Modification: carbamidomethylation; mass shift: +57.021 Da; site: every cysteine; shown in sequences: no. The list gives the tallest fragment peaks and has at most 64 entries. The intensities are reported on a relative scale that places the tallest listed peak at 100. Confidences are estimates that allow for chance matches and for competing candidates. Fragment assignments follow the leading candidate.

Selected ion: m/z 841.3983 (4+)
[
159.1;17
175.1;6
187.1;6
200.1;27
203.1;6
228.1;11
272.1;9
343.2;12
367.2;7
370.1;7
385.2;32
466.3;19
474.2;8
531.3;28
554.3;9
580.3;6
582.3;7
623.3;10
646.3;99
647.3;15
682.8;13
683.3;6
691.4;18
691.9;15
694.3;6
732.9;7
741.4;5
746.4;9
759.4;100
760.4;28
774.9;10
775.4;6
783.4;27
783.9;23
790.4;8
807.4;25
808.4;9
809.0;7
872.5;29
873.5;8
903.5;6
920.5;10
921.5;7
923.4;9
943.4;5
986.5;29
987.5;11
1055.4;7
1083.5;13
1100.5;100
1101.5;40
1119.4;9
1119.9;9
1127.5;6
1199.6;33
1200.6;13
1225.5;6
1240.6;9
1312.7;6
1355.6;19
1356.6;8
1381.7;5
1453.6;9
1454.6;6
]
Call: unknown

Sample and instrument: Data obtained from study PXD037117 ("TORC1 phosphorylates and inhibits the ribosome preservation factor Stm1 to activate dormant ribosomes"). Species listed for the study: Saccharomyces cerevisiae and Homo sapiens. Sample details: extract: phosphopeptides (Fe(III)-IMAC enrichment). Tandem mass spectra were obtained on Orbitrap Fusion Lumos. Fragment m/z values are accurate only to about 0.5.